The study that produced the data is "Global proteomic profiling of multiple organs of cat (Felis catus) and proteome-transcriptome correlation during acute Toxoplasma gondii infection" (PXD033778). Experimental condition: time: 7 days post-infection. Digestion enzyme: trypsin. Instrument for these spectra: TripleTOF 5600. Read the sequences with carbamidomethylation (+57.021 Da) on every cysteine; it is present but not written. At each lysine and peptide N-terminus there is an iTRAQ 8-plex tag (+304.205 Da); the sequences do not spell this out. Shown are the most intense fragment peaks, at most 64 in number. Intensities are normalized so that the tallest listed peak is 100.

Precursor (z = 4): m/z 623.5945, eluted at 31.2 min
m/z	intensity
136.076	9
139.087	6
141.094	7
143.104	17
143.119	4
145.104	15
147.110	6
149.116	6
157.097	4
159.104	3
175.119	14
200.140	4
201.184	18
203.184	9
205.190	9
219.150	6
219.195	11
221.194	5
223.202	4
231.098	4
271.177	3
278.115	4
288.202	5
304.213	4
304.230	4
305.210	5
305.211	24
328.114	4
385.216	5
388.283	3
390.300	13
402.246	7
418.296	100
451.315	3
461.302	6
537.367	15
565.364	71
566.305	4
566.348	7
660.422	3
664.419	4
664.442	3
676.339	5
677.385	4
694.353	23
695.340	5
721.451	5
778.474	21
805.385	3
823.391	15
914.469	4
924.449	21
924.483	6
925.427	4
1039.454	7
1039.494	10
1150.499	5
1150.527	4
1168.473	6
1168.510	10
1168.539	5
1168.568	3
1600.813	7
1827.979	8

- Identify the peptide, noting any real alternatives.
  IFVGGIKEDTEEYNLR
Match confidence: 99%
Next best: none

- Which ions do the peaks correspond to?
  {"175.12": "y1", "288.20": "y2", "402.25": "y3", "694.35": "y5", "823.39": "y6", "924.45": "y7", "1039.45": "y8", "1168.51": "y9", "1600.81": "y10", "914.47": "y13++", "418.30": "b1", "565.36": "b2", "664.44": "b3", "721.45": "b4", "778.47": "b5", "271.18": "y2-NH3", "385.22": "y3-NH3", "676.34": "y5-H2O", "805.39": "y6-H2O", "1150.50": "y9-H2O", "390.30": "a1", "537.37": "a2", "157.10": "internal VG", "231.10": "internal TE", "278.12": "internal YN", "136.08": "immonium Y", "305.21": "intact tag"}

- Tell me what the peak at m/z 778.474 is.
  For m/z 778.474, the assignment is b5: the first 5 residues (IFVGG), charge 1+.

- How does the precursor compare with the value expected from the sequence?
  Calculated m/z: 623.5968; error: -3.6 ppm.

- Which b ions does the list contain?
  b1, b2, b3, b4 and b5.